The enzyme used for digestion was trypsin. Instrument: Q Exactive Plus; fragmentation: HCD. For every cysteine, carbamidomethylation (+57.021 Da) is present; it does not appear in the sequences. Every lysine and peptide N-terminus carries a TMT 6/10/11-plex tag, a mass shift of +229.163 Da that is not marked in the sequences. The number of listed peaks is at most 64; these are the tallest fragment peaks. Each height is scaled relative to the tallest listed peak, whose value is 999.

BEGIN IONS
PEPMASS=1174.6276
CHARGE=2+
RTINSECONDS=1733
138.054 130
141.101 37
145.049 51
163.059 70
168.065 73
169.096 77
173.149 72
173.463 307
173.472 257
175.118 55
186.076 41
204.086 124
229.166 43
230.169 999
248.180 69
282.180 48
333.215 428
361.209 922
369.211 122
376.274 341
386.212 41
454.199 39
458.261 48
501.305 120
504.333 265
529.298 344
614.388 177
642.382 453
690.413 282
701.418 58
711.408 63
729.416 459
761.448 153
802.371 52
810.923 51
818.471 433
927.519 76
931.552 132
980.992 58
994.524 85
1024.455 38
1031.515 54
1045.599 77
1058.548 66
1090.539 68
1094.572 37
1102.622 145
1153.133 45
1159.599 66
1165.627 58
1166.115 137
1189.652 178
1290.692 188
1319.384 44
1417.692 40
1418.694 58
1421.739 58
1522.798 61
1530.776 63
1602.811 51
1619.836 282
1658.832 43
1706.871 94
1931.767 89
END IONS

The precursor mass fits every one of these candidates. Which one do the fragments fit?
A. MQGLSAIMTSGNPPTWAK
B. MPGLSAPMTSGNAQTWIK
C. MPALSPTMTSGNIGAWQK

It's C: MPALSPTMTSGNIGAWQK.

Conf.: 0.99
Explained peaks: 376.274: y(1), 504.333: y(2), 690.413: y(3), 761.448: y(4), 818.471: y(5), 931.552: y(6), 1045.599: y(7), 1102.622: y(8), 1189.652: y(9), 1290.692: y(10), 1421.739: y(11), 1522.798: y(12), 1619.836: y(13), 1706.871: y(14), 994.524: y(17)++, 361.209: b(1), 458.261: b(2), 529.298: b(3), 642.382: b(4), 729.416: b(5), 927.519: b(7), 1058.548: b(8), 1159.599: b(9), 1417.692: b(12), 1530.776: b(13), 1658.832: b(15), 1602.811: y(13)-NH3, 711.408: b(5)-H2O, 333.215: a(1), 501.305: a(3), 614.388: a(4), 701.418: a(5), 1165.627: precursor-H2O++, 1166.115: precursor-NH3++, 141.101: int. PA-CO, 169.096: int. PA, 282.180: int. PAL, 369.211: int. PALS, 230.169: tag ion, 1418.694: b(12) iso1